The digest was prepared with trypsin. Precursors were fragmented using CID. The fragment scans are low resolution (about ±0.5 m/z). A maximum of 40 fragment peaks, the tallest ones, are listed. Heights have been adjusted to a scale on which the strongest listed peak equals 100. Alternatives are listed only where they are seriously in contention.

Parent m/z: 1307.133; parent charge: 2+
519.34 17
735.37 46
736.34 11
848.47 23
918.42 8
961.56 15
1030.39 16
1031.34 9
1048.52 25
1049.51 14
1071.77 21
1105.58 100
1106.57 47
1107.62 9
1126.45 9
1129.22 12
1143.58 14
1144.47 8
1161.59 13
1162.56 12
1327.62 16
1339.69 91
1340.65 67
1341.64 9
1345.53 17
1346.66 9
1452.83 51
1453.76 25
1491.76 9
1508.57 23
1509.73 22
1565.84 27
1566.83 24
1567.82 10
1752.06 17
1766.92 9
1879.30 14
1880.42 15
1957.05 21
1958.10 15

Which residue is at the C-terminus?
R = arginine.

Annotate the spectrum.
y5 519.34, y7 735.37, y8 848.47, y9 961.56, y11 1105.58, y13 1339.69, y14 1452.83, y15 1565.84, y17 1752.06, y20++ 1071.77, y21++ 1129.22, b10 1161.59, b12 1345.53, b13 1508.57, b9-H2O 1030.39, b10-H2O 1143.58, b12-H2O 1327.62, b13-NH3 1491.76, b9 or y10 1048.52, y7 M+1 736.34, y11 M+1 1106.57, b10 M+1 1162.56, y13 M+1 1340.65, b12 M+1 1346.66, y14 M+1 1453.76, b13 M+1 1509.73, y15 M+1 1566.83

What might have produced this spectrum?
1) ENIDWGM[Oxidation]GELLAYGSLLSEGTSVR, confident